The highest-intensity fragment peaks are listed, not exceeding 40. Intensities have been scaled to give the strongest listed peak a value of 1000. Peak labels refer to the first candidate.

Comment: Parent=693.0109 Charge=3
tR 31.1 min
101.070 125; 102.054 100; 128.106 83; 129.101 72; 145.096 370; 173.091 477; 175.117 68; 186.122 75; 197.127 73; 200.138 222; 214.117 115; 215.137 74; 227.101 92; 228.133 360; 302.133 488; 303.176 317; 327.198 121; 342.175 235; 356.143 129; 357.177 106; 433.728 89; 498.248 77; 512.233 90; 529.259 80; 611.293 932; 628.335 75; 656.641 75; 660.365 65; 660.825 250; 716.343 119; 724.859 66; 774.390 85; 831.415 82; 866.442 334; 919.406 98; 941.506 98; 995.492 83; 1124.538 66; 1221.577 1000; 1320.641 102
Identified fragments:
  1221.577 y10
  611.293 y10^2
  302.133 b3
  173.091 b2
  145.096 a2
  228.133 internal-LN
  866.442 y7
  303.176 y2
  660.825 y11^2
  342.175 internal-NVQ
  200.138 internal-LN-CO
  356.143 internal-PEE
  101.070 Imm-Q
  327.198 internal-LNV
  716.343 y12-NH3^2
  214.117 internal-NV
  357.177 internal-ELN
  1320.641 y11
  102.054 Imm-E
  227.101 internal-PE
  512.233 b5-NH3
  433.728 y7^2
  774.390 y13^2
  995.492 y8
  831.415 y14^2
  529.259 b5
  498.248 y8^2
  186.122 internal-NV-CO
  628.335 b6
  197.127 internal-VP
  175.117 y1
  724.859 y12^2
  1124.538 y9
Best candidate: TAELNVQVPEEPTHLDQR isolated at M+1, probability 90%
PTMs: none
Elemental formula: C88H142N26O32
Matched intensity: 93%
Cleavages seen: 12 of 17
Organism: Homo sapiens
Precursor neutral mass: 2076.011 Da (M+1 peak)
Order not fixed by the main ion series: T1-A2, P12-D16

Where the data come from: Sample origin: Homo sapiens. The peptides come from proteins digested with trypsin. Acquired with HCD fragmentation.